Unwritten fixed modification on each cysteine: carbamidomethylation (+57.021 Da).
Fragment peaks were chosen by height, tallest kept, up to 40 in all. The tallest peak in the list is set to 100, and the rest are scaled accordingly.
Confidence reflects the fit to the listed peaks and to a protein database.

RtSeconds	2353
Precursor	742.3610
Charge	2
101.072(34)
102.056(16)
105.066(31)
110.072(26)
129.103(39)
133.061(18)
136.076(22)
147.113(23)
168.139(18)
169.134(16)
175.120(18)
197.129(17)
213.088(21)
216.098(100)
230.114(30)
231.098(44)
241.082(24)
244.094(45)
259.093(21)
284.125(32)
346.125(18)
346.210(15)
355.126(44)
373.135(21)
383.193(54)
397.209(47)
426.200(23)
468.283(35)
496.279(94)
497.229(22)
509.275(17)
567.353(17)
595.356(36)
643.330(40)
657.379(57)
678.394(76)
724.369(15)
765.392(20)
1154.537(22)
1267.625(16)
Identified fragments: 231.098 = a2+, 355.126 = b3-H2O+, 101.072 = imm(Q), 230.114 = y2-H2O+, 110.072 = imm(H), 241.082 = b2-H2O+, 259.093 = b2+, 373.135 = b3+, 346.125 = y3-NH3+, 102.056 = a1+
Likeliest peptide: EENVGLHQTLDQT
Match confidence: possible
Precursor neutral mass: 1482.707 Da

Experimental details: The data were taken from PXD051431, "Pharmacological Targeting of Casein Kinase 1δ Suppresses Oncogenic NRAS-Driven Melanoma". The biological source of the sample is Homo sapiens. Sample conditions: strain: SK-MEL-103; material: cells; treatment: bait: FLAG-S-NRAS Q61R; extract: tandem affinity purification (anti-FLAG then S-protein). The digesting enzyme was trypsin. How were the spectra acquired? On Q Exactive, using HCD.